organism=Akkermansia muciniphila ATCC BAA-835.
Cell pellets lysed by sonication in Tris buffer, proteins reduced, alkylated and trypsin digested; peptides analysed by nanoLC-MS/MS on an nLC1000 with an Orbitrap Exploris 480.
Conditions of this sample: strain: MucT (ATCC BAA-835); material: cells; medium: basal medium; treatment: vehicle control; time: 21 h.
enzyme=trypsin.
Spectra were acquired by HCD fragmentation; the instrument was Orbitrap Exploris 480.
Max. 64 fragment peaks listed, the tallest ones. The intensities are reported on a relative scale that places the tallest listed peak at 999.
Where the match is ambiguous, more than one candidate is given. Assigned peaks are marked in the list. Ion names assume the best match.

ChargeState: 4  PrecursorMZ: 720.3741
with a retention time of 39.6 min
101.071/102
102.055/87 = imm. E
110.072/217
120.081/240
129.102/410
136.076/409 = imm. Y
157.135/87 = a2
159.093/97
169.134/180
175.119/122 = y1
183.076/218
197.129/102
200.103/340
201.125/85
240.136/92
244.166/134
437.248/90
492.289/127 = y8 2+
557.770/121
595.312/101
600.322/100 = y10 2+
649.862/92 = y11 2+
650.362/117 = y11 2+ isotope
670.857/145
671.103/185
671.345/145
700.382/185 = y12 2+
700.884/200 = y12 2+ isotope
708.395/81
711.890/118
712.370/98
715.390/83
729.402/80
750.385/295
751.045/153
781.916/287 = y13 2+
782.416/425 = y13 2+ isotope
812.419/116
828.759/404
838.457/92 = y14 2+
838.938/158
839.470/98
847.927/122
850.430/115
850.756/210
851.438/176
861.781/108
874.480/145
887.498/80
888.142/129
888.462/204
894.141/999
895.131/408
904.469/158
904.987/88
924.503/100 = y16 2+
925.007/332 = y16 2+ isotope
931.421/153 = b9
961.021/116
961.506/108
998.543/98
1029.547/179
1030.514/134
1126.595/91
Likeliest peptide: LAEKGDMDAVTALYTVTDLPEAELRR picked at isotope +1, 90%
Elemental formula: C124H205N33O43S
Monoisotopic mass: 2876.4590 Da
Matched intensity: 26%
Bonds covered: 9 of 25
Neutral mass: 2877.467 Da (M+1 peak)